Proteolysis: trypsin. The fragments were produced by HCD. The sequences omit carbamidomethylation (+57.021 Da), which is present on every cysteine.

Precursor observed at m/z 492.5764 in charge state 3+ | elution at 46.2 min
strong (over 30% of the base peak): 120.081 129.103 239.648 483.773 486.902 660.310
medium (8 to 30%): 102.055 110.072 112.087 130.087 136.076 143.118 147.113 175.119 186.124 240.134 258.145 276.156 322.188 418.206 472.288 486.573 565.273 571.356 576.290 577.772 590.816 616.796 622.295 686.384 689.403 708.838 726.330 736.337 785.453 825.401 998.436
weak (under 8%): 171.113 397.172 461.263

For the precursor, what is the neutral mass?
1474.707 Da, which is the difference m/z − 1.00728 multiplied by 3.

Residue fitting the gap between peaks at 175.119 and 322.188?
The gap is 147.069, which matches phenylalanine (F), residue mass 147.068.

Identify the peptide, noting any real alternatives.
RSSSFGNFDRFR [near certain, 99%]

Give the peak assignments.
175.119 is y1 +R, 322.188 is y2 +F, 239.648 is y3++ +R, 616.796 is y10++, 660.310 is y11++ +S, 418.206 is b4, 565.273 is b5 +F, 622.295 is b6 +G, 736.337 is b7 +N, 998.436 is b9 +FD, 577.772 is b10++ +R, 461.263 is y3-NH3, 576.290 is y4-NH3, 486.573 is parent-H2O+++, 486.902 is parent-NH3+++, 112.087 is imm. R-NH3, 120.081 is imm. F

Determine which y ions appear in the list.
y1, y2, y3, y10 and y11.